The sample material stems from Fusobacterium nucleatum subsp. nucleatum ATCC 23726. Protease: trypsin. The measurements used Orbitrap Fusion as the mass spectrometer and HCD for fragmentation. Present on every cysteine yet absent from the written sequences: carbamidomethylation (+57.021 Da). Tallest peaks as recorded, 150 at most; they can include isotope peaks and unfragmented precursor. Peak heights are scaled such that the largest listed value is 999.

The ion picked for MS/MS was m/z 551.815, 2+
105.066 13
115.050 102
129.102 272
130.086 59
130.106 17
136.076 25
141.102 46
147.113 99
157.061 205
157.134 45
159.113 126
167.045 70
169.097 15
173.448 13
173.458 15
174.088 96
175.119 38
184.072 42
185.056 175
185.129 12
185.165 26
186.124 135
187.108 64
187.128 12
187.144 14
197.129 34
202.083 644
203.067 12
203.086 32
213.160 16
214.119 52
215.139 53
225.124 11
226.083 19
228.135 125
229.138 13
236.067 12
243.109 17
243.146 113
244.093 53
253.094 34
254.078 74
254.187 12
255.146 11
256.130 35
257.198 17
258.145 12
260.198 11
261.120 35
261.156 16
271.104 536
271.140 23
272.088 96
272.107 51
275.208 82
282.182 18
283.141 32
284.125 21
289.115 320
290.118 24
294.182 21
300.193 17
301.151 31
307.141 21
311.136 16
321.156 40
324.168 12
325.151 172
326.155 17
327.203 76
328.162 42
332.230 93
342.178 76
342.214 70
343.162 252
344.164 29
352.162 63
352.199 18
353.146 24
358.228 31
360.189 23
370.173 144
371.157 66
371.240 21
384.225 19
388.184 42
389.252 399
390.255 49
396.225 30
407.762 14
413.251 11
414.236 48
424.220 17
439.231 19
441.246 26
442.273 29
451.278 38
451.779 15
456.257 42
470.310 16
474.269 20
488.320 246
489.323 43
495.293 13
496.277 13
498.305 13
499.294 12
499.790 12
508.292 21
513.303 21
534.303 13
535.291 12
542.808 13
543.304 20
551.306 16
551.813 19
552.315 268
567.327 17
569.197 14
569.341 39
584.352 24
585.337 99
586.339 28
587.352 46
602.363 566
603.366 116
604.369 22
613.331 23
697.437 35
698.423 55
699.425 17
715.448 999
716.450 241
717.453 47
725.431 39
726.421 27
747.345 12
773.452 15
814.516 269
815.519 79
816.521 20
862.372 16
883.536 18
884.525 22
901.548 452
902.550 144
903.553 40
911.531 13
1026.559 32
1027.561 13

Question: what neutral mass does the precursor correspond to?
The m/z less the proton mass (1.00728), all multiplied by 2, is 1101.615 Da.

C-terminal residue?
K (lysine).

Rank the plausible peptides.
  SNSVINVGGKK: 0.99

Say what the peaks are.
715.45 -> y7 | 202.08 -> b2 | 602.36 -> y6 | 271.10 -> b3-H2O | 901.55 -> y9 | 389.25 -> y4 | 289.12 -> b3 | 129.10 -> y1-H2O | 814.52 -> y8 | 488.32 -> y5 | 716.45 -> y7 isotope | 185.06 -> b2-NH3 | 902.55 -> y9 isotope | 370.17 -> b4-H2O | 186.12 -> int GK | 159.11 -> int SV-CO | 228.14 -> int IN | 603.37 -> y6 isotope | 243.15 -> int GGK | 115.05 -> int GG | 585.34 -> y6-NH3 | 147.11 -> y1 | 174.09 -> a2 | 272.09 -> b3-NH3 | 332.23 -> y3 | 275.21 -> y2 | 815.52 -> y8 isotope | 327.20 -> int VIN | 342.21 -> int VGGK | 371.16 -> b4-NH3 | 187.11 -> int SV | 130.09 -> y1-NH3 | 698.42 -> y7-NH3 | 214.12 -> int NV | 272.11 -> b3-H2O isotope | 390.26 -> y4 isotope | 414.24 -> int NSVI | 717.45 -> y7 2nd isotope | 489.32 -> y5 isotope | 388.18 -> b4 | 328.16 -> int NVGG | 184.07 -> b2-H2O | 903.55 -> y9 2nd isotope | 451.28 -> y9++ | 261.12 -> a3 | 203.09 -> b2 isotope | 283.14 -> int NSV-H2O | 358.23 -> y7++ | 301.15 -> int NSV | 442.27 -> y9-H2O++ | 586.34 -> y6-NH3 isotope | 185.17 -> int VI-CO | 290.12 -> b3 isotope | 271.14 -> int NVG | 360.19 -> a4 | 604.37 -> y6 2nd isotope | 884.53 -> y9-NH3 | 371.24 -> y4-H2O | 543.30 -> p-NH3++ | 816.52 -> y8 2nd isotope | 551.81 -> p++ | 384.23 -> int INVG | 883.54 -> y9-H2O | 282.18 -> int SVI-H2O | 130.11 -> y1-H2O isotope | 699.43 -> y7-NH3 isotope | 300.19 -> int SVI | 257.20 -> y2-H2O | 213.16 -> int VI | 169.10 -> int SV-H2O | 451.78 -> y9++ isotope | 407.76 -> y8++ | 542.81 -> p-H2O++ | 229.14 -> int IN isotope | 499.29 -> y10-H2O++ | 499.79 -> y10-NH3++ | 187.13 -> int GK isotope

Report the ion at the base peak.
m/z 715.448 is identified as y7, representing the last 7 residues (INVGGKK), charge 1+.